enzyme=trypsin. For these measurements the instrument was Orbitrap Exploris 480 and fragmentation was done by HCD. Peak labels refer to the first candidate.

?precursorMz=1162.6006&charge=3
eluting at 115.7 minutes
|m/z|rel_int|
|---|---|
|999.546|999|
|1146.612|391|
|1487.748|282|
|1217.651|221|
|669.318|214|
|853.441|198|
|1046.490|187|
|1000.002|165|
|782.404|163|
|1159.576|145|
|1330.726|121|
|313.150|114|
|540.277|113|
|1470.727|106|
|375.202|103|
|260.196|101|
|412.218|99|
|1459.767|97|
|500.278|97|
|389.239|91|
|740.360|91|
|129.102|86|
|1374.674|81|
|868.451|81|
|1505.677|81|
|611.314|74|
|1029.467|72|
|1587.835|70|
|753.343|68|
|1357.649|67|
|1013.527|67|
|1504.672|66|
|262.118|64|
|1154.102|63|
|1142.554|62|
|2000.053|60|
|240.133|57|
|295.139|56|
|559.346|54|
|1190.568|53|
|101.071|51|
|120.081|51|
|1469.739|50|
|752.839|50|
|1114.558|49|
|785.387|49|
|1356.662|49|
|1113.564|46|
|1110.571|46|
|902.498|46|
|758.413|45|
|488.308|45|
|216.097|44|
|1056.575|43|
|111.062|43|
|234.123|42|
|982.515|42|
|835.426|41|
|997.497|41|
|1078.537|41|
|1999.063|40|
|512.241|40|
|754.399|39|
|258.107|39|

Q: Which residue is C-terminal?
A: L/I (leucine or isoleucine).

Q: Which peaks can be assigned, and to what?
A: 260.196 = y2, 389.239 = y3, 488.308 = y4, 559.346 = y5, 902.498 = y9, 999.546 = y10, 500.278 = y10(2+), 1146.612 = y11, 1217.651 = y12, 1330.726 = y13, 1459.767 = y14, 1587.835 = y15, 1999.063 = y19, 1056.575 = y20(2+), 262.118 = b2, 375.202 = b3, 1046.490 = b10, 1159.576 = b11, 1374.674 = b13, 1487.748 = b14, 982.515 = y10-NH3, 1029.467 = b10-NH3, 1142.554 = b11-NH3, 1356.662 = b13-H2O, 1357.649 = b13-NH3, 1469.739 = b14-H2O, 1470.727 = b14-NH3, 234.123 = a2, 216.097 = int SQ, 258.107 = int QE, 295.139 = int PSQ-H2O, 313.150 = int PSQ, 412.218 = int PSQV, 540.277 = int PSQVQ, 669.318 = int PSQVQE, 101.071 = imm. Q, 120.081 = imm. F, 2000.053 = y19 13C

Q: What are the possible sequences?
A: {"NFLAGSQDNVISQIPSQVQELAFPGSAQAVEKL": 0.99}

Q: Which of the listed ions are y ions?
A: y2, y3, y4, y5, y9, y10, y11, y12, y13, y14, y15, y19 and y20.